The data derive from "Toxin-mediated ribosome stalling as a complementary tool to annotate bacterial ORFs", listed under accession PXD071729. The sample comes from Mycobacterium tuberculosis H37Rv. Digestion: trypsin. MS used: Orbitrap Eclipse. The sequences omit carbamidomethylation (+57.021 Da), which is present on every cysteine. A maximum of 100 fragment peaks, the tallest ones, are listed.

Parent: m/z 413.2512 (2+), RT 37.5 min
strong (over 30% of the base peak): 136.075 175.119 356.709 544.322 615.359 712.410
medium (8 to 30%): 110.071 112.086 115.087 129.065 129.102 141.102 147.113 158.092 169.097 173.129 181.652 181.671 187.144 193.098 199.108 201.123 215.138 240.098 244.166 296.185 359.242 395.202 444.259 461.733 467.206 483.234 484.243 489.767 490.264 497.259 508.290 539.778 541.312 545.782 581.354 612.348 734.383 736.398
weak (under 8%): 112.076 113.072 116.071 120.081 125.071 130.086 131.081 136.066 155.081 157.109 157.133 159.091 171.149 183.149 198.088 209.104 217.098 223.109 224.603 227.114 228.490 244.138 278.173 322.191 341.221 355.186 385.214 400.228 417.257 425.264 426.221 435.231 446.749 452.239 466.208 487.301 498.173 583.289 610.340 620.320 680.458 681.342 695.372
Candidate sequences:
- LPAGQAIR (near certain)
Formula: C36H64N12O10
Calculated mass: 824.4868 Da
Explained intensity: 33%
Cleavages seen: 6 of 7
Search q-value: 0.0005
Taxon: Mycobacterium tuberculosis
Precursor neutral mass: 824.488 Da
Order taken from the database: A6-I7
Ions assigned: 175.12 y1 | 359.24 y3 | 487.30 y4 | 544.32 y5 | 615.36 y6 | 712.41 y7 | 356.71 y7^2 | 157.11 y1-18 | 158.09 y1-17 | 183.15 a2 | 112.09 immonium R-17